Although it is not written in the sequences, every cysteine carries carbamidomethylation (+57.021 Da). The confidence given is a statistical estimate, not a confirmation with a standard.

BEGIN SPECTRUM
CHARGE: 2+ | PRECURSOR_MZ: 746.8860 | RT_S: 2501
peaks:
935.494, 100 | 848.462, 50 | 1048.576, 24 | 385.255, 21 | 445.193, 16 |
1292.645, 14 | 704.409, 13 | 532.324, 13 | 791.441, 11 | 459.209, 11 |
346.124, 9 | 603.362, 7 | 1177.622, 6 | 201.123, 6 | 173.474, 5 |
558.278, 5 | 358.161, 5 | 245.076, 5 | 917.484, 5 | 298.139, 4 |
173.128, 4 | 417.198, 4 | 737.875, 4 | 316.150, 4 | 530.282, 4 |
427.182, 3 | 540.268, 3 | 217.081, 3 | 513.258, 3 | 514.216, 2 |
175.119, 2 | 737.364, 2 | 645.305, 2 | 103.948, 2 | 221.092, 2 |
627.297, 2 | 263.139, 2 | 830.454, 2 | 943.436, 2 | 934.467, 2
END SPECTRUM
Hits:
1. VTDELSGSTAFPLR: almost certain
Modified residues: none; Molecular formula: C65H105N17O23; Monoisotopic mass: 1491.7569 Da; Error: +0.4 ppm; Share of listed intensity explained: 95%; Cleavages seen: 11 of 13; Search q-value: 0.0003; From protein: RNA-binding protein (puf1, B6JVI1); Taxon: Schizosaccharomyces japonicus; Neutral mass: 1491.757 Da; Residues the ladder does not order: V1-T2, P12-L13
Fragment assignments:
173.128,a(2)
175.119,y(1)
201.123,b(2)
217.081,TD internal
245.076,DE internal
298.139,b(3)-H2O
316.150,b(3)
346.124,TDE internal
358.161,DEL internal
385.255,y(3)
417.198,a(4)
427.182,b(4)-H2O
445.193,b(4)
459.209,TDEL internal
530.282,a(5)
532.324,y(4)
540.268,b(5)-H2O
558.278,b(5)
603.362,y(5)
627.297,b(6)-H2O
645.305,b(6)
704.409,y(6)
737.875,prec-H2O++
791.441,y(7)
830.454,y(8)-H2O
848.462,y(8)
917.484,y(9)-H2O
935.494,y(9)
943.436,b(10)-H2O
1048.576,y(10)
1177.622,y(11)
1292.645,y(12)

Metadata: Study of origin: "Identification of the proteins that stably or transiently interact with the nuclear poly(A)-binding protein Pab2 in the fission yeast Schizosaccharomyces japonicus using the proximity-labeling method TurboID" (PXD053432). The analysed material came from Schizosaccharomyces japonicus. The sample: material: vegetative cells; genotype: Pab2-TurboID fusion; treatment: bait: Pab2-TurboID proximity labeling; extract: streptavidin enrichment of biotinylated proteins. The proteins underwent trypsin digestion. Recorded with HCD fragmentation (instrument: Orbitrap Fusion).